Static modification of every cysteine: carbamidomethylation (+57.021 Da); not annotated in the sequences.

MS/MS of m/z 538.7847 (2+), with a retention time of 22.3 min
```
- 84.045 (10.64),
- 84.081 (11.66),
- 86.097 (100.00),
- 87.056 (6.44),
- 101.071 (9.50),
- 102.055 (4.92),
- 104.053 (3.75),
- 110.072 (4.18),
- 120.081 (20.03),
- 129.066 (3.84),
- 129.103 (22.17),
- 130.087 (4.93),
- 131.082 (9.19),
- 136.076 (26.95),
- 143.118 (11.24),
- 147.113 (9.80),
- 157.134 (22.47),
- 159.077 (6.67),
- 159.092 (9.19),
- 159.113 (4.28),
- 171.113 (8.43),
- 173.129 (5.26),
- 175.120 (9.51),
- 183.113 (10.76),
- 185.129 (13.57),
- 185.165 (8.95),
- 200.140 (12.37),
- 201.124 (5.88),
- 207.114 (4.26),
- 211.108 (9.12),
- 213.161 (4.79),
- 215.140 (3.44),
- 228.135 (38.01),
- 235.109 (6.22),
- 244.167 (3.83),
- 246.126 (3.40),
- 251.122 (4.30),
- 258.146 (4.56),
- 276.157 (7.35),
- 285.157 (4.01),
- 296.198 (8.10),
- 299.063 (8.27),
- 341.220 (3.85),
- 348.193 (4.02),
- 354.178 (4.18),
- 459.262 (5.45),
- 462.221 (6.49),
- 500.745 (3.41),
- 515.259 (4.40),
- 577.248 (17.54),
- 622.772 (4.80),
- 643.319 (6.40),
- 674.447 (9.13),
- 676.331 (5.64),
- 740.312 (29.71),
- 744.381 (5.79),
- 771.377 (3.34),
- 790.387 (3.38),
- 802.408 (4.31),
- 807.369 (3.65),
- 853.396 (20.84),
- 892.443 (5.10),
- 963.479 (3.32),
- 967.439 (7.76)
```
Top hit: IAEEAFATPK, probability 0.70; alternatively anything else, probability 0.30
Measured neutral mass: 1075.555 Da
Explained peaks:
```
- 84.045 (10.64) <Imm-E-18>,
- 84.081 (11.66) <Imm-K-17>,
- 86.097 (100.00) <Imm-L/I>,
- 87.056 (6.44) <none>,
- 101.071 (9.50) <none>,
- 102.055 (4.92) <Imm-E>,
- 104.053 (3.75) <none>,
- 110.072 (4.18) <none>,
- 120.081 (20.03) <Imm-F>,
- 129.066 (3.84) <none>,
- 129.103 (22.17) <y1-18>,
- 130.087 (4.93) <y1-17>,
- 131.082 (9.19) <none>,
- 136.076 (26.95) <none>,
- 143.118 (11.24) <none>,
- 147.113 (9.80) <y1>,
- 157.134 (22.47) <a2>,
- 159.077 (6.67) <none>,
- 159.092 (9.19) <none>,
- 159.113 (4.28) <none>,
- 171.113 (8.43) <none>,
- 173.129 (5.26) <none>,
- 175.120 (9.51) <none>,
- 183.113 (10.76) <none>,
- 185.129 (13.57) <b2>,
- 185.165 (8.95) <none>,
- 200.140 (12.37) <none>,
- 201.124 (5.88) <none>,
- 207.114 (4.26) <none>,
- 211.108 (9.12) <none>,
- 213.161 (4.79) <none>,
- 215.140 (3.44) <none>,
- 228.135 (38.01) <none>,
- 235.109 (6.22) <none>,
- 244.167 (3.83) <y2>,
- 246.126 (3.40) <none>,
- 251.122 (4.30) <none>,
- 258.146 (4.56) <none>,
- 276.157 (7.35) <none>,
- 285.157 (4.01) <none>,
- 296.198 (8.10) <none>,
- 299.063 (8.27) <none>,
- 341.220 (3.85) <none>,
- 348.193 (4.02) <none>,
- 354.178 (4.18) <none>,
- 459.262 (5.45) <none>,
- 462.221 (6.49) <none>,
- 500.745 (3.41) <none>,
- 515.259 (4.40) <none>,
- 577.248 (17.54) <none>,
- 622.772 (4.80) <none>,
- 643.319 (6.40) <none>,
- 674.447 (9.13) <none>,
- 676.331 (5.64) <none>,
- 740.312 (29.71) <none>,
- 744.381 (5.79) <none>,
- 771.377 (3.34) <none>,
- 790.387 (3.38) <none>,
- 802.408 (4.31) <none>,
- 807.369 (3.65) <none>,
- 853.396 (20.84) <none>,
- 892.443 (5.10) <y8>,
- 963.479 (3.32) <y9>,
- 967.439 (7.76) <none>
```

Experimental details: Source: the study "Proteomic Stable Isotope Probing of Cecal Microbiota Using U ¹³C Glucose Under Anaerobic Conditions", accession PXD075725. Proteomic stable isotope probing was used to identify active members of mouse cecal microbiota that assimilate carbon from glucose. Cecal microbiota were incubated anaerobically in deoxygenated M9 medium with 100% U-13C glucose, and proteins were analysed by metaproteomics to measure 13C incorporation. enzyme=trypsin. The instrument in this experiment was Orbitrap Fusion Lumos; ions were fragmented by HCD.